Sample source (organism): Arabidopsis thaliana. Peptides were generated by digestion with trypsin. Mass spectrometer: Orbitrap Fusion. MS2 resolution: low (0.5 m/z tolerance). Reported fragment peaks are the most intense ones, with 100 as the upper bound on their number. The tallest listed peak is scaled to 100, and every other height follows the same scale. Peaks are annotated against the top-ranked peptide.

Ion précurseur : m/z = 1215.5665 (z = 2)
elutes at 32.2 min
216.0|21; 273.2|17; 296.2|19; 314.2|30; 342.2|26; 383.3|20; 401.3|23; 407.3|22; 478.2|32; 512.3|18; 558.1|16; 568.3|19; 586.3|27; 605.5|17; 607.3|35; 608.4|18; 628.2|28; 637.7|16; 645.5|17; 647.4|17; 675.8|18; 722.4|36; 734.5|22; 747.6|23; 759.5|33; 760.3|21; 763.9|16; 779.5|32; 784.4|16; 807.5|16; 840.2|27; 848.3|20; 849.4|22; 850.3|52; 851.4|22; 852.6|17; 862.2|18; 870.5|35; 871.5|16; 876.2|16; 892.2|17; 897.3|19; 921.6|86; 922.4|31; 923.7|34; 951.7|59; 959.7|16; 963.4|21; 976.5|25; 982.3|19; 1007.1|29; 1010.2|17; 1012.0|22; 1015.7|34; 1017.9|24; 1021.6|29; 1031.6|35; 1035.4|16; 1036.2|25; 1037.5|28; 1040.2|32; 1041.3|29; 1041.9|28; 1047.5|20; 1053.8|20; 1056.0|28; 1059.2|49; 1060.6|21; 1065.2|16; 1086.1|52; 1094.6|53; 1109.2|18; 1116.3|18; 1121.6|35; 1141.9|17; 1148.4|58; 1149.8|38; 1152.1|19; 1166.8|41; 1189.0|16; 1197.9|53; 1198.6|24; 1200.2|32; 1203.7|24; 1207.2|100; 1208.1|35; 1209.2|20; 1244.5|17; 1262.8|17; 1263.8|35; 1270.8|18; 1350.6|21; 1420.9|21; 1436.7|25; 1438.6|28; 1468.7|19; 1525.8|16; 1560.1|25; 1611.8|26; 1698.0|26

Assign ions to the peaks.
478.2 -> y4 | 607.3 -> y5 | 722.4 -> y6 | 850.3 -> y7 | 921.6 -> y8 | 1148.4 -> y10 | 1262.8 -> y11 | 1436.7 -> y13 | 849.4 -> y16++ | 951.7 -> y18++ | 1015.7 -> y19++ | 1059.2 -> y20++ | 1094.6 -> y21++ | 314.2 -> b3 | 401.3 -> b4 | 586.3 -> b6 | 1244.5 -> y11-H2O | 296.2 -> b3-H2O | 383.3 -> b4-H2O | 568.3 -> b6-H2O | 558.1 -> a6 | 608.4 -> y5 M+1 | 851.4 -> y7 M+1 | 922.4 -> y8 M+1

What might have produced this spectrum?
ELASQGFSSSSSNNIAKDETTEK, 99%

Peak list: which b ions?
b3, b4 and b6.

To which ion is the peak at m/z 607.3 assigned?
m/z: 607.3 | Ion: y5 | Description: the last 5 residues (ETTEK), charge 1+